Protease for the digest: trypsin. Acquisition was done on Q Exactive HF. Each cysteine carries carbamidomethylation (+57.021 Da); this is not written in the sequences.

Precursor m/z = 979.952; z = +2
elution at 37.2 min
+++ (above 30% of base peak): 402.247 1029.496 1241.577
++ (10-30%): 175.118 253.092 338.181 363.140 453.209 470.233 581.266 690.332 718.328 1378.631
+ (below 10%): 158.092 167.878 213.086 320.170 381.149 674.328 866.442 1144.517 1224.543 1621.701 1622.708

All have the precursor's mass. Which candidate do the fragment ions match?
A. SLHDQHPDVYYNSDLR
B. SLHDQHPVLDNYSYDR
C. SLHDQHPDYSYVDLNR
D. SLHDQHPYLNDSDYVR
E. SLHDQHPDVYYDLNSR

Candidate C: SLHDQHPDYSYVDLNR. Matches (b and y ions) = 10 for A, 9 for B, 12 for C, 9 for D and 10 for E.

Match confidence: very strong, 99%
Marked peaks: 158.092 [y1-NH3], 175.118 [y1], 213.086 [internal PD], 253.092 [internal HD], 320.170 [b3-H2O], 338.181 [b3], 381.149 [internal HDQ], 402.247 [y3], 453.209 [b4], 581.266 [b5], 690.332 [a6], 718.328 [b6], 866.442 [y7], 1029.496 [y8], 1144.517 [y9], 1224.543 [y10-NH3], 1241.577 [y10], 1378.631 [y11], 1621.701 [y13], 1622.708 [y13 isotope]